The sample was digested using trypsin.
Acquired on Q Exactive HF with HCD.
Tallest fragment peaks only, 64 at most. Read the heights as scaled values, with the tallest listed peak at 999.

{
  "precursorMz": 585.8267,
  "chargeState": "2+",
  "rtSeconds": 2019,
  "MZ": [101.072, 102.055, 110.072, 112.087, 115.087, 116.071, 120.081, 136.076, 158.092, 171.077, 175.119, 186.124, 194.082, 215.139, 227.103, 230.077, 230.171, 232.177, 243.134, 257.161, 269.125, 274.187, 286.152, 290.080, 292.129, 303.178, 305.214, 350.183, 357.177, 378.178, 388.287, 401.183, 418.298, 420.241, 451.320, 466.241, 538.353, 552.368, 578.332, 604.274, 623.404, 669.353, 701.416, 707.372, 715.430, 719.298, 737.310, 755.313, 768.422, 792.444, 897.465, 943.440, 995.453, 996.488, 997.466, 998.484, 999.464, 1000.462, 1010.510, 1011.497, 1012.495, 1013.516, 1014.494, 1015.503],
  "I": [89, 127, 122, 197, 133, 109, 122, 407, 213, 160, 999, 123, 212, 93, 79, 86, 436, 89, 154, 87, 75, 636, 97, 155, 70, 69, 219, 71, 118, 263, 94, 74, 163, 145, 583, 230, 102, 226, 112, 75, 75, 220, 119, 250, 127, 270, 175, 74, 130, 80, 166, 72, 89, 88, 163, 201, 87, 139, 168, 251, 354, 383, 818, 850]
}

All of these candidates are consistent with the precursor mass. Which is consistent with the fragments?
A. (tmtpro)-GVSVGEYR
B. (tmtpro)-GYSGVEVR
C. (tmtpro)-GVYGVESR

B, namely (tmtpro)-GYSGVEVR.

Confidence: very high, 98%
Fragment ions:
imm. E: 102.055
imm. R-NH3: 112.087
imm. Y: 136.076
y1-NH3: 158.092
y1: 175.119
y2-NH3: 257.161
y2: 274.187
intact tag: 305.214
b4: 669.353
b5: 768.422
b6: 897.465